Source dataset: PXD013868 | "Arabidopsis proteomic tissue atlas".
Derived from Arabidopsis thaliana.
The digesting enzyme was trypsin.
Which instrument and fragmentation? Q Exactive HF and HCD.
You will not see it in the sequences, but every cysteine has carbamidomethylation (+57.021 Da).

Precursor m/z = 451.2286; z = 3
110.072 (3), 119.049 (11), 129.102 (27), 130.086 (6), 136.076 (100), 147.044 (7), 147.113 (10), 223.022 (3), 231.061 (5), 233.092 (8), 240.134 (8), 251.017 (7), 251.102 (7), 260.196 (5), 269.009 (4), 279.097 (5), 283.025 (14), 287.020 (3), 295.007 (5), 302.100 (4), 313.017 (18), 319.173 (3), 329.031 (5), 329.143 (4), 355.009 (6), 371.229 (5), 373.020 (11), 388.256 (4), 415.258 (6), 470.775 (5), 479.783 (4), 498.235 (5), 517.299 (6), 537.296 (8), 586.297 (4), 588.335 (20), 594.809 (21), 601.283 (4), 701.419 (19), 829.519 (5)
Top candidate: YDDEKLAEQLK
Match probability: 0.99
Calculated monoisotopic mass: 1350.6667 Da | Mass error: -2.0 ppm | Backbone bonds with an ion: 10 of 10 | Neutral mass: 1350.664 Da | Order not shown by the fragments: none
Assignments:
129.102,y1-H2O
130.086,y1-NH3
136.076,imm(Y)
147.113,y1
231.061,int DD
251.102,a2
260.196,y2
279.097,b2
329.143,int AEQ
371.229,y3-NH3
388.256,y3
415.258,y7++
470.775,y8-H2O++
479.783,y8++
517.299,y4
537.296,y9++
586.297,y10-NH3++
588.335,y5
594.809,y10++
701.419,y6
829.519,y7